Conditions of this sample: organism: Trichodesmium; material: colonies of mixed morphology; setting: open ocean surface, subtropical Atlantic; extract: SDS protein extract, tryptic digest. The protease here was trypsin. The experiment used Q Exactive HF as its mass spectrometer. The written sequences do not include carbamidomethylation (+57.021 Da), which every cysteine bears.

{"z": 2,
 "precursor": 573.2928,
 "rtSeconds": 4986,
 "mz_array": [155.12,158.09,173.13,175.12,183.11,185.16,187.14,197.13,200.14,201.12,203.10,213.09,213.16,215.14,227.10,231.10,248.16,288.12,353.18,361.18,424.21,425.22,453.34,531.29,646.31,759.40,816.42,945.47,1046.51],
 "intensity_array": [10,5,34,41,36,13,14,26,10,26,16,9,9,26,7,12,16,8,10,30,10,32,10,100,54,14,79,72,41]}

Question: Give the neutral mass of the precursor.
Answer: 1144.571 Da, calculated as (m/z − 1.00728) × 2.

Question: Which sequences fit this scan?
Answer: VTEGLDGLGER
Conf.: very high

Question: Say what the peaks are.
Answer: y1 = 175.12, y3 = 361.18, y5 = 531.29, y6 = 646.31, y7 = 759.40, y8 = 816.42, y9 = 945.47, y10 = 1046.51, b2 = 201.12, y1-NH3 = 158.09, b2-H2O = 183.11, a2 = 173.13, int. TE-CO = 203.10, int. TE-H2O = 213.09, int. TE = 231.10, int. TEG = 288.12

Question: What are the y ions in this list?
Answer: y1, y3, y5, y6, y7, y8, y9 and y10.

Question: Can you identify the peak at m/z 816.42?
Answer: The annotation at m/z 816.42 is y8, which stands for the last 8 residues (GLDGLGER), charge 1+.

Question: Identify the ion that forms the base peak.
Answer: It is y5 at m/z 531.29: the last 5 residues (GLGER), charge 1+.

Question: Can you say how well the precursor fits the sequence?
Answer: The expected m/z is 573.2935, making the error -1.2 ppm.